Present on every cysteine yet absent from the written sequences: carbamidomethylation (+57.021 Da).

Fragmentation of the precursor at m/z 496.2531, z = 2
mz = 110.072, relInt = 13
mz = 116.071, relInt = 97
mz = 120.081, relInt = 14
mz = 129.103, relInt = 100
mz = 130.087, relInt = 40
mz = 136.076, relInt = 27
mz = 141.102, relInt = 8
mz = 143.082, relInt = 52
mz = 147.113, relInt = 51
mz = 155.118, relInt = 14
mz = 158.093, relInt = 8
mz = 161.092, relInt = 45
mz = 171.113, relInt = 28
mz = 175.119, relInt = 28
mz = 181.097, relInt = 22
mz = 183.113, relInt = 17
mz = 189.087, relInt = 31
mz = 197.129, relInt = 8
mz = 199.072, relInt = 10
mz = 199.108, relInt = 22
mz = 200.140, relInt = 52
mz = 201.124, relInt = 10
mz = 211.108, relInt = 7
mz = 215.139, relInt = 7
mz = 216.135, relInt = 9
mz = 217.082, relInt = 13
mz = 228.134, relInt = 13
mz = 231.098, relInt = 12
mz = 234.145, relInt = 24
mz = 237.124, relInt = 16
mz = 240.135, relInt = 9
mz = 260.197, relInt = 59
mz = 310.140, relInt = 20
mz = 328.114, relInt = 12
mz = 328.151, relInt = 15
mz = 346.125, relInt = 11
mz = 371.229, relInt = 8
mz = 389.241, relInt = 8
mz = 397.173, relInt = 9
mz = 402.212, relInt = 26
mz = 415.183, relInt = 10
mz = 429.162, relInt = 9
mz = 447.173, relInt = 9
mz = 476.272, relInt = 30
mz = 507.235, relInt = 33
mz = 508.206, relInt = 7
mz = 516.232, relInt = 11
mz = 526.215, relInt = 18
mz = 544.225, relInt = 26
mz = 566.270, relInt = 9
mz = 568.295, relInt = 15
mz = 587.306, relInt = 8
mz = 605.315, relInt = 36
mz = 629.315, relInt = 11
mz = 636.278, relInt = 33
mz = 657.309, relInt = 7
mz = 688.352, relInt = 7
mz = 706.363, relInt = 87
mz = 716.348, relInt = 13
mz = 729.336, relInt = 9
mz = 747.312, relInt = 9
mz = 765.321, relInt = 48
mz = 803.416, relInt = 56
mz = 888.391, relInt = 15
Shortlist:
* STPTESELK, 99%
Intensity explained: 48%
Cleavages seen: 7 of 8
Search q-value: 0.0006
Taxon: Mus musculus
Observed mass: 990.492 Da
Fragment matches: y1-H2O (129.103) | y1-NH3 (130.087) | y1 (147.113) | a2 (161.092) | b2 (189.087) | y2 (260.197) | internal PTE-H2O (310.140) | internal ESE-H2O (328.114) | internal PTE (328.151) | internal ESE (346.125) | y3-H2O (371.229) | y3 (389.241) | y7 2+ (402.212) | internal PTES (415.183) | internal TESE (447.173) | y4 (476.272) | b5 (516.232) | internal PTESE (544.225) | y5-H2O (587.306) | y5 (605.315) | internal PTESEL (657.309) | y6-H2O (688.352) | y6 (706.363) | y7 (803.416)

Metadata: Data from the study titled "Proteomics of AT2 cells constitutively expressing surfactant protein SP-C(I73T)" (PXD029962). Derived from Mus musculus. The protease here was trypsin. Measured on Q Exactive HF (HCD).